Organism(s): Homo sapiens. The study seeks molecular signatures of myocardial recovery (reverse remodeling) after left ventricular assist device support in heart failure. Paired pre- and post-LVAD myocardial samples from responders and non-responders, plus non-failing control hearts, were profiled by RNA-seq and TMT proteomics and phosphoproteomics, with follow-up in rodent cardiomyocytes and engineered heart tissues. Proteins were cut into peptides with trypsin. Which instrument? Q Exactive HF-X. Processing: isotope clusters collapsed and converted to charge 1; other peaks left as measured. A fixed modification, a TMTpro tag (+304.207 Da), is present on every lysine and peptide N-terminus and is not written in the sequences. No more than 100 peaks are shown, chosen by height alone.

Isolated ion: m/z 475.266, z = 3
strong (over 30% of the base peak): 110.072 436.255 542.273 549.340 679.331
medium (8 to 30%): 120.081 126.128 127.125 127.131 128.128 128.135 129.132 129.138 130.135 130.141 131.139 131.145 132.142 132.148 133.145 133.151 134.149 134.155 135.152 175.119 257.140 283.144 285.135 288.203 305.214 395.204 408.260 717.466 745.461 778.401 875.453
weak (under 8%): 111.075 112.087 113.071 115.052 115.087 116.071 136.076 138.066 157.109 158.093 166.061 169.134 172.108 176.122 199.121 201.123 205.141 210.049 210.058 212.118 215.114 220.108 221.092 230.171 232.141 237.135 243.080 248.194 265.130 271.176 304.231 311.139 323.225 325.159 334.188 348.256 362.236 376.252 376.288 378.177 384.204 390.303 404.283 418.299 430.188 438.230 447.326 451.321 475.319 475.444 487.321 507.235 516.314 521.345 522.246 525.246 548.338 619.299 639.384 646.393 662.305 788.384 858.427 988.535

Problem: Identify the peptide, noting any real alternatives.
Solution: {"MLPVHFYGR": "99%"}

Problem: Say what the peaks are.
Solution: 175.119 y1; 232.141 y2; 395.204 y3; 542.273 y4; 679.331 y5; 778.401 y6; 875.453 y7; 438.230 y7(2+); 988.535 y8; 436.255 b1; 549.340 b2; 646.393 b3; 745.461 b4; 157.109 y1-H2O; 158.093 y1-NH3; 215.114 y2-NH3; 378.177 y3-NH3; 525.246 y4-NH3; 662.305 y5-NH3; 858.427 y7-NH3; 408.260 a1; 521.345 a2; 717.466 a4; 221.092 YG internal; 237.135 VH internal; 257.140 HF-CO internal; 283.144 FY-CO internal; 285.135 HF internal; 311.139 FY internal; 334.188 PVH internal; 384.204 VHF internal; 110.072 Imm-H; 112.087 Imm-R-NH3; 120.081 Imm-F; 136.076 Imm-Y; 305.214 cleaved tag; 126.128 reporter; 127.125 reporter; 127.131 reporter; 128.128 reporter; 128.135 reporter; 129.132 reporter; 129.138 reporter; 130.135 reporter; 130.141 reporter; 131.139 reporter; 131.145 reporter; 132.142 reporter; 132.148 reporter; 133.145 reporter; 133.151 reporter; 134.149 reporter; 134.155 reporter; 135.152 reporter; 111.075 Imm-H M+1; 176.122 y1 M+1

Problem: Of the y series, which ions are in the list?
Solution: y1, y2, y3, y4, y5, y6, y7 and y8.